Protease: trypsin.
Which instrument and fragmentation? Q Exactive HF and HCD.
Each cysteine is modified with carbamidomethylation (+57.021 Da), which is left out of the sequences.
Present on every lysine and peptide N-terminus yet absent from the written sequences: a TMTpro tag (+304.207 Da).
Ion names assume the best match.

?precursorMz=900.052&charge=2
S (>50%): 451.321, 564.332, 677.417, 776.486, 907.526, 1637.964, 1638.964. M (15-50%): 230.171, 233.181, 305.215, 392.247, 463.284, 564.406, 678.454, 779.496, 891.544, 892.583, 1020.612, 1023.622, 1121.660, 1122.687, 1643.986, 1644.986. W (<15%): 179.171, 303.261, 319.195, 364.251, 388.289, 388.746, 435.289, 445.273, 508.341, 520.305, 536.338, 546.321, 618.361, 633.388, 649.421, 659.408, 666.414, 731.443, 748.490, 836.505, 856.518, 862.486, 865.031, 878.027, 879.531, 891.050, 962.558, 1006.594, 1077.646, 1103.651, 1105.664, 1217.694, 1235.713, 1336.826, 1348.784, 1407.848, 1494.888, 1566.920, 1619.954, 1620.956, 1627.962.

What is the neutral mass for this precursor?
1798.089 Da [(m/z − 1.00728) × 2].

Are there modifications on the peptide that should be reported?
None.

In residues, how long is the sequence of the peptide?
11 residues in total.

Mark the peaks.
y1 at 451.321, y2 at 564.406, y3 at 678.454, y4 at 779.496, y5 at 892.583, y6 at 1023.622, y7 at 1122.687, y9 at 1336.826, y10 at 1407.848, b1 at 392.247, b2 at 463.284, b3 at 564.332, b4 at 677.417, b5 at 776.486, b6 at 907.526, b7 at 1020.612, b8 at 1121.660, b9 at 1235.713, b10 at 1348.784, y6-NH3 at 1006.594, y7-NH3 at 1105.664, b2-H2O at 445.273, b3-H2O at 546.321, b4-H2O at 659.408, b8-H2O at 1103.651, b9-H2O at 1217.694, a1 at 364.251, a2 at 435.289, a3 at 536.338, a4 at 649.421, a5 at 748.490, a6 at 879.531, p-H2O(2+) at 891.050, p-NH3(2+) at 891.544, cleaved tag at 305.215

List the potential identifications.
1. SATIVMLTNLK (confidence 99%)

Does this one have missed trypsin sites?
No missed sites.

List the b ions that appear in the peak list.
b1, b2, b3, b4, b5, b6, b7, b8, b9 and b10.

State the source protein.
Receptor-type tyrosine-protein phosphatase epsilon (PTPRE, P23469), residues 227 to 237.